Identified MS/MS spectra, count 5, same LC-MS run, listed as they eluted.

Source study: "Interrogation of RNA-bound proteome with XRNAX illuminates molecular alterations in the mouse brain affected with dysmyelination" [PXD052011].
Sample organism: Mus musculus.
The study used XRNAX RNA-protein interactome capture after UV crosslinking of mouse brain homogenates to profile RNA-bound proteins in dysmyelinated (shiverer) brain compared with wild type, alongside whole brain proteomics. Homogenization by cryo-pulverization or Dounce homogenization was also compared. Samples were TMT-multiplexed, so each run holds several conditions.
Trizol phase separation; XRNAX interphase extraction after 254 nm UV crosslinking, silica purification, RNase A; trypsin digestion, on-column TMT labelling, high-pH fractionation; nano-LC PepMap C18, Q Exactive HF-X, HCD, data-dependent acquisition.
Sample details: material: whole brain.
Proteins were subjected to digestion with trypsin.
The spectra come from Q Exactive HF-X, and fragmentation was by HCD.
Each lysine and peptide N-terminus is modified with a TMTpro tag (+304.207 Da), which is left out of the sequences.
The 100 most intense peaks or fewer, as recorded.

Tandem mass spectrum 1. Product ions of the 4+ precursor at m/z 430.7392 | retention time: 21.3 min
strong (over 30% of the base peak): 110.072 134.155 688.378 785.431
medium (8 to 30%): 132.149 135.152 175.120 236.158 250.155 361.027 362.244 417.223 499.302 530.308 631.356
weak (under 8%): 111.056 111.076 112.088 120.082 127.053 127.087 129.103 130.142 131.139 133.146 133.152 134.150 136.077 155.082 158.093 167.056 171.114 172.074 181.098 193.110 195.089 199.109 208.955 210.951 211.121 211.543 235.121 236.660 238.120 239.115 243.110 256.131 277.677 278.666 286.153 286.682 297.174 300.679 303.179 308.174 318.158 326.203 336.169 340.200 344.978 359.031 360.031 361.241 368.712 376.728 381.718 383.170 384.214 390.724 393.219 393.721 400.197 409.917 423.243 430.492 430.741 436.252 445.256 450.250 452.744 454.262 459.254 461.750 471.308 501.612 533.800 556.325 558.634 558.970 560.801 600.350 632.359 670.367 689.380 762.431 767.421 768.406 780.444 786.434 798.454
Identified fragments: 175.120 = y(1) +R, 303.179 = y(2) +Q, 417.223 = y(3) +N, 530.308 = y(4) +L, 631.356 = y(5) +T, 688.378 = y(6) +G, 785.431 = y(7) +P, 393.219 = y(7)^2, 461.750 = y(8)^2 +H, 560.801 = y(10)^2 +PT, 499.302 = b(2) +GH, 250.155 = b(2)^2, 600.350 = b(3) +T, 300.679 = b(3)^2, 798.454 = b(5) +PT, 158.093 = y(1)-NH3, 286.153 = y(2)-NH3, 400.197 = y(3)-NH3, 670.367 = y(6)-H2O, 767.421 = y(7)-H2O, 768.406 = y(7)-NH3, 384.214 = y(7)-H2O^2, 452.744 = y(8)-H2O^2, 340.200 = b(4)-H2O^2, 780.444 = b(5)-H2O, 390.724 = b(5)-H2O^2, 459.254 = b(6)-H2O^2, 471.308 = a(2), 430.741 = precursor^4, 127.087 = int. PG-CO, 155.082 = int. PG, 171.114 = int. TP-CO, 181.098 = int. TP-H2O, 199.109 = int. TP, 211.121 = int. HT-CO, 235.121 = int. HP, 238.120 = int. PGT-H2O, 239.115 = int. HT, 243.110 = int. NQ, 256.131 = int. PGT, 318.158 = int. HTP-H2O, 336.169 = int. HTP, 110.072 = immonium H, 112.088 = immonium R-NH3, 130.142 = reporter ion, 131.139 = reporter ion, 132.149 = reporter ion, 133.146 = reporter ion, 133.152 = reporter ion, 134.150 = reporter ion, 134.155 = reporter ion, 135.152 = reporter ion, 111.076 = immonium H isotope, 393.721 = y(7)^2 isotope, 632.359 = y(5) isotope, 689.380 = y(6) isotope, 786.434 = y(7) isotope
Likeliest peptide: GHTPTHPGTLNQR
Match probability: 99%
Other possibilities: n/a
Monoisotopic mass: 1718.9137 Da; Precursor error: +8.1 ppm; Bonds covered: 10 of 12; Organism: Mus musculus

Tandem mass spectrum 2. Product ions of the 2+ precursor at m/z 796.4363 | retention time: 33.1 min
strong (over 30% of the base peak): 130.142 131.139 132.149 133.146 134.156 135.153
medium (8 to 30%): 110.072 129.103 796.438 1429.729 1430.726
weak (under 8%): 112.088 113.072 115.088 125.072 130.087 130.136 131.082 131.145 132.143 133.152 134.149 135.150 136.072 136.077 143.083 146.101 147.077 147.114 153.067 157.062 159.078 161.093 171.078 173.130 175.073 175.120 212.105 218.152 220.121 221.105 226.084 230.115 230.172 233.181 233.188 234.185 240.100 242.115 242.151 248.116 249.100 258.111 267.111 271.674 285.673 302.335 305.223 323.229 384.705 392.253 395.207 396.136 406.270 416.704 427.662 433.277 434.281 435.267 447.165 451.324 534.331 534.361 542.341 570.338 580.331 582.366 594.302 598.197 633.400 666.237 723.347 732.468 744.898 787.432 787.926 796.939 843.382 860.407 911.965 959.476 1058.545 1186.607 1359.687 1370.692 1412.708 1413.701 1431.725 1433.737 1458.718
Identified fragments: 175.120 = y(1) +R, 594.302 = y(5), 723.347 = y(6) +E, 860.407 = y(7) +H, 959.476 = y(8) +V, 1058.545 = y(9) +V, 1186.607 = y(10) +Q, 406.270 = b(1) +T, 534.331 = b(2) +Q, 633.400 = b(3) +V, 732.468 = b(4) +V, 435.267 = b(5)^2 +H, 843.382 = y(7)-NH3, 787.432 = precursor-H2O^2, 796.438 = precursor^2, 110.072 = immonium H, 112.088 = immonium R-NH3, 130.136 = reporter ion, 130.142 = reporter ion, 131.139 = reporter ion, 131.145 = reporter ion, 132.143 = reporter ion, 132.149 = reporter ion, 133.146 = reporter ion, 133.152 = reporter ion, 134.149 = reporter ion, 134.156 = reporter ion, 135.150 = reporter ion, 135.153 = reporter ion, 796.939 = precursor^2 isotope
Likeliest peptide: TQVVHESFQGR
Match probability: 99%
Other possibilities: n/a
Monoisotopic mass: 1590.8439 Da; Precursor error: +8.9 ppm; Bonds covered: 7 of 10; Organism: Mus musculus

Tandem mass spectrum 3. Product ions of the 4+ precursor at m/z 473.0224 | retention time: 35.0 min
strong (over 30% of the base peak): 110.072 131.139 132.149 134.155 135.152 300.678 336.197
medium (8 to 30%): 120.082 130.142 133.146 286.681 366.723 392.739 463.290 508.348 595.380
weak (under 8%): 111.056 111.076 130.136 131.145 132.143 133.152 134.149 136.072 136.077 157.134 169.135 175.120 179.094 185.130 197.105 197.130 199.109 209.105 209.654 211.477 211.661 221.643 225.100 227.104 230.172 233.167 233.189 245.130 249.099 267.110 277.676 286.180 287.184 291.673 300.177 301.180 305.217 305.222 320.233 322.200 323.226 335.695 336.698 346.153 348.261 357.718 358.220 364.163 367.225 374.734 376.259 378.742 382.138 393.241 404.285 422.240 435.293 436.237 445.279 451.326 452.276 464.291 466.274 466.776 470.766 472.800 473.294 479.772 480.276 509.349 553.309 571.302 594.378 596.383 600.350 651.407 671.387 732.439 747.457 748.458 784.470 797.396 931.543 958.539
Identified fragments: 451.326 = y(1) +K, 508.348 = y(2) +G, 595.380 = y(3) +S, 732.439 = y(4) +H, 366.723 = y(4)^2, 958.539 = y(6) +PE, 479.772 = y(6)^2, 553.309 = y(7)^2 +F, 376.259 = b(1) +A, 463.290 = b(2) +S, 600.350 = b(3) +H, 300.678 = b(3)^2, 671.387 = b(4) +A, 336.197 = b(4)^2, 784.470 = b(5) +L, 392.739 = b(5)^2, 931.543 = b(6) +F, 466.274 = b(6)^2, 357.718 = y(4)-H2O^2, 422.240 = y(5)-H2O^2, 470.766 = y(6)-H2O^2, 445.279 = b(2)-H2O, 291.673 = b(3)-H2O^2, 348.261 = a(1), 435.293 = a(2), 157.134 = int. AL-CO, 185.130 = int. AL, 197.105 = int. SH-CO, 199.109 = int. PE-CO, 209.105 = int. HA, 225.100 = int. SH, 227.104 = int. PE, 245.130 = int. FP, 249.099 = int. EH-H2O, 267.110 = int. EH, 346.153 = int. PEH-H2O, 358.220 = int. LFP, 364.163 = int. PEH, 110.072 = immonium H, 120.082 = immonium F, 305.217 = tag ion, 130.136 = reporter ion, 130.142 = reporter ion, 131.139 = reporter ion, 131.145 = reporter ion, 132.143 = reporter ion, 132.149 = reporter ion, 133.146 = reporter ion, 133.152 = reporter ion, 134.149 = reporter ion, 134.155 = reporter ion, 135.152 = reporter ion, 111.076 = immonium H isotope, 301.180 = b(3)^2 isotope, 336.698 = b(4)^2 isotope, 367.225 = y(4)^2 isotope, 393.241 = b(5)^2 isotope, 464.291 = b(2) isotope, 466.776 = b(6)^2 isotope, 480.276 = y(6)^2 isotope, 509.349 = y(2) isotope, 596.383 = y(3) isotope
Likeliest peptide: ASHALFPEHSGK
Match probability: 99%
Other possibilities: n/a
Monoisotopic mass: 1888.0452 Da; Precursor error: +8.1 ppm; Bonds covered: 10 of 11; Organism: Mus musculus

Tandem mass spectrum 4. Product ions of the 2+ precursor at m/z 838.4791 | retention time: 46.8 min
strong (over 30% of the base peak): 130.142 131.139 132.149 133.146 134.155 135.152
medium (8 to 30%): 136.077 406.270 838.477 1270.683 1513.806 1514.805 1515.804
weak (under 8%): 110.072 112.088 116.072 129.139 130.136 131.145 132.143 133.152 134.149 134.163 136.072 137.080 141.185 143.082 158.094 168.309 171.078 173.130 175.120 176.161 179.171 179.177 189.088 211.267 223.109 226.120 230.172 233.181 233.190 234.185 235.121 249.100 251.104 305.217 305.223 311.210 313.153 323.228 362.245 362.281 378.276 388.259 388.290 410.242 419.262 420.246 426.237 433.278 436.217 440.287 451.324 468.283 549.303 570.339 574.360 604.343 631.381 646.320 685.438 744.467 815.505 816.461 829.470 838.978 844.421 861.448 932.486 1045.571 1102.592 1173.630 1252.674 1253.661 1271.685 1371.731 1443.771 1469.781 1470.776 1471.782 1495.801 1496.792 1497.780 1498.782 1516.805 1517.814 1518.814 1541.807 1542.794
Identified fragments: 175.120 = y(1) +R, 436.217 = y(4) +SSS, 549.303 = y(5) +L, 861.448 = y(8) +PTN, 932.486 = y(9) +A, 1045.571 = y(10) +L, 1102.592 = y(11) +G, 1173.630 = y(12) +A, 1270.683 = y(13) +P, 574.360 = b(3) +TPA, 631.381 = b(4) +G, 744.467 = b(5) +L, 815.505 = b(6) +A, 158.094 = y(1)-NH3, 646.320 = y(6)-NH3, 844.421 = y(8)-NH3, 1252.674 = y(13)-H2O, 1253.661 = y(13)-NH3, 829.470 = precursor-H2O^2, 838.477 = precursor^2, 226.120 = int. PAG, 313.153 = int. PTN, 410.242 = int. PAGLA, 426.237 = int. PTNL, 112.088 = immonium R-NH3, 305.217 = tag ion, 129.139 = reporter ion, 130.136 = reporter ion, 130.142 = reporter ion, 131.139 = reporter ion, 131.145 = reporter ion, 132.143 = reporter ion, 132.149 = reporter ion, 133.146 = reporter ion, 133.152 = reporter ion, 134.149 = reporter ion, 134.155 = reporter ion, 135.152 = reporter ion, 838.978 = precursor^2 isotope, 1271.685 = y(13) isotope
Likeliest peptide: TPAGLAPTNLSSSR
Match probability: 99%
Other possibilities: n/a
Monoisotopic mass: 1674.9225 Da; Precursor error: +12.6 ppm; Bonds covered: 9 of 13; Organism: Mus musculus

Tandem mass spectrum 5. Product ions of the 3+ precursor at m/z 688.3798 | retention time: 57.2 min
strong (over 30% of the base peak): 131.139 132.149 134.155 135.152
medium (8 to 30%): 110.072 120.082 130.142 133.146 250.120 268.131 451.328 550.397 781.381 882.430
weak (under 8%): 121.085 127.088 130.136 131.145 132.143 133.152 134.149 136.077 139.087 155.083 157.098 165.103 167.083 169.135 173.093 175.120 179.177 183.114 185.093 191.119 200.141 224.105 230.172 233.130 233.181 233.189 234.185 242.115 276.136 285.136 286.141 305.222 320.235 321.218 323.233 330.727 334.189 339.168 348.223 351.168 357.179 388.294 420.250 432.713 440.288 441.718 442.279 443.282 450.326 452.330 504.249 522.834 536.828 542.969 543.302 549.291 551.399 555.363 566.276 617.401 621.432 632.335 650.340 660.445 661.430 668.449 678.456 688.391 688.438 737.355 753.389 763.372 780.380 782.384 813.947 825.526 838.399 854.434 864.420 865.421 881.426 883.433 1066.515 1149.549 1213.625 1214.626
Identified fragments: 451.328 = y(1) +K, 550.397 = y(2) +V, 678.456 = y(3) +Q, 825.526 = y(4) +F, 420.250 = b(1) +D, 549.291 = b(2) +E, 650.340 = b(3) +T, 781.381 = b(4) +M, 882.430 = b(5) +T, 1066.515 = b(7) +PS, 660.445 = y(3)-H2O, 661.430 = y(3)-NH3, 632.335 = b(3)-H2O, 763.372 = b(4)-H2O, 864.420 = b(5)-H2O, 1149.549 = b(8)-H2O, 753.389 = a(4), 854.434 = a(5), 155.083 = int. TA-H2O, 157.098 = int. PS-CO, 167.083 = int. PS-H2O, 173.093 = int. TA, 185.093 = int. PS, 268.131 = int. TPS-H2O, 276.136 = int. FQ, 286.141 = int. TPS, 357.179 = int. PSTA, 504.249 = int. PSTAF, 120.082 = immonium F, 130.136 = reporter ion, 130.142 = reporter ion, 131.139 = reporter ion, 131.145 = reporter ion, 132.143 = reporter ion, 132.149 = reporter ion, 133.146 = reporter ion, 133.152 = reporter ion, 134.149 = reporter ion, 134.155 = reporter ion, 135.152 = reporter ion, 121.085 = immonium F isotope, 452.330 = y(1) isotope, 551.399 = y(2) isotope, 782.384 = b(4) isotope, 865.421 = b(5)-H2O isotope, 883.433 = b(5) isotope
Likeliest peptide: DETMTPSTAFQVK
Match probability: 99%
Other possibilities: n/a
Monoisotopic mass: 2062.0902 Da; Precursor error: +13.3 ppm; Bonds covered: 10 of 12; Organism: Mus musculus